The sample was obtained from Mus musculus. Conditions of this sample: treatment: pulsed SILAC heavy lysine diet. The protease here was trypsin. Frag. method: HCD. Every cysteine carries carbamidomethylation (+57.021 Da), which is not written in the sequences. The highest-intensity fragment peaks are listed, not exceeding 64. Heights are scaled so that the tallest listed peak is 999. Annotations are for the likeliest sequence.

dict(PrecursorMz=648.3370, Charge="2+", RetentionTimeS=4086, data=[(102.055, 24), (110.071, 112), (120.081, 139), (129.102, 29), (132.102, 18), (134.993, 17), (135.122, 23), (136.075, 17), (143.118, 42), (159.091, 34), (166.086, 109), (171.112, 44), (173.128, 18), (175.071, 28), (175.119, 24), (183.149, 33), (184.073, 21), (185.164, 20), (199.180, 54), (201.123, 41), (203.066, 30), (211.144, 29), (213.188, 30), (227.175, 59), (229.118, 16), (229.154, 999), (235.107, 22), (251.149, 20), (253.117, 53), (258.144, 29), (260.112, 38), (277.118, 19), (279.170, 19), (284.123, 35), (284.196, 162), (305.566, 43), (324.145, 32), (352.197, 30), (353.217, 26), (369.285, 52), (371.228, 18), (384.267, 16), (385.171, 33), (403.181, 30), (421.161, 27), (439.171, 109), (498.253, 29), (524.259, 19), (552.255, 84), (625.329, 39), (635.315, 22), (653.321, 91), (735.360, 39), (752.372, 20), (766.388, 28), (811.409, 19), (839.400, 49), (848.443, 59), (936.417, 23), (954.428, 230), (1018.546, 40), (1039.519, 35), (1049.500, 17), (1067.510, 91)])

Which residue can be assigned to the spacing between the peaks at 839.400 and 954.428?
The gap comes to 115.028. The residue that fits is aspartate (D), residue mass 115.027.

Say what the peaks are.
132.102 [y1]; 229.154 [y2]; 203.066 [b2]; 403.181 [b4]; 653.321 [b6]; 839.400 [b7]; 954.428 [b8]; 1067.510 [b9]; 211.144 [y2-H2O]; 625.329 [y5-H2O]; 284.123 [b3-H2O]; 385.171 [b4-H2O]; 498.253 [b5-H2O]; 635.315 [b6-H2O]; 936.417 [b8-H2O]; 1049.500 [b9-H2O]; 175.071 [a2]; 811.409 [a7]; 1039.519 [a9]; 173.128 [internal VT-CO]; 201.123 [internal VT]; 229.118 [internal DL]; 251.149 [internal LH]; 324.145 [internal HW]; 352.197 [internal TLH]; 439.171 [internal HWD]; 552.255 [internal LHWD]; 110.071 [imm(H)]; 159.091 [imm(W)]

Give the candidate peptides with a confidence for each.
DSVTLHWDLPL - almost certain, 99%